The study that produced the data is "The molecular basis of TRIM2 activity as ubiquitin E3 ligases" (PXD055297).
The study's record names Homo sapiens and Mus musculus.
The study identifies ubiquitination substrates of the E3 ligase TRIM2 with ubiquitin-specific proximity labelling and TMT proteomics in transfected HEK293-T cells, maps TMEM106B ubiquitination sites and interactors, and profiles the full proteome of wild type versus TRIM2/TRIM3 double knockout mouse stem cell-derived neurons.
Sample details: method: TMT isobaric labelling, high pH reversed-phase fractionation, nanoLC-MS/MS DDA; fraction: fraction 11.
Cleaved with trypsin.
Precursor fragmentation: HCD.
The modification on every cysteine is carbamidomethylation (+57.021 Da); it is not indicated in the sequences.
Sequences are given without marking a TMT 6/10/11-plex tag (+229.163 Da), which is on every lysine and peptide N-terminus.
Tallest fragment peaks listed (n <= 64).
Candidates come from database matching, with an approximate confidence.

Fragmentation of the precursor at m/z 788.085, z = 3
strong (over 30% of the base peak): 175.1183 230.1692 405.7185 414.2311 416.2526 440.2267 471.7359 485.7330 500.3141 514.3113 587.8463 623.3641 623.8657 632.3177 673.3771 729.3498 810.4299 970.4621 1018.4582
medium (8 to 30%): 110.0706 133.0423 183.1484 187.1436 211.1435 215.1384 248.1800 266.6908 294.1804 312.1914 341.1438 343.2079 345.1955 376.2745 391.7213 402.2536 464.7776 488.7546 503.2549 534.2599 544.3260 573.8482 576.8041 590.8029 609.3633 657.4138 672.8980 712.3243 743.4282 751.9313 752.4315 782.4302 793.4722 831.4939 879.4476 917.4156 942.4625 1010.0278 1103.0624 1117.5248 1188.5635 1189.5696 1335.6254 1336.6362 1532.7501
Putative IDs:
#1 DKEPVFAVTGMPENVDR | 0.99
Formula: C98[13C]8H170N24[15N]2O32S
Share of listed intensity explained: 43%
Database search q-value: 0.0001
Observed mass: 2361.233 Da
Residues the ladder does not order: K2-E3, P12-E13, N14-D16
Assignments: 175.1183 = y1 | 503.2549 = y4 | 729.3498 = y6 | 917.4156 = y8 | 1018.4582 = y9 | 1117.5248 = y10 | 1188.5635 = y11 | 1335.6254 = y12 | 345.1955 = b1 | 831.4939 = b3 | 416.2526 = b3 2+ | 464.7776 = b4 2+ | 514.3113 = b5 2+ | 587.8463 = b6 2+ | 623.3641 = b7 2+ | 672.8980 = b8 2+ | 751.9313 = b10 2+ | 712.3243 = y6-NH3 | 341.1438 = int. PEN | 230.1692 = tag ion | 623.8657 = b7 2+ 13C | 752.4315 = b10 2+ 13C | 1189.5696 = y11 13C | 1336.6362 = y12 13C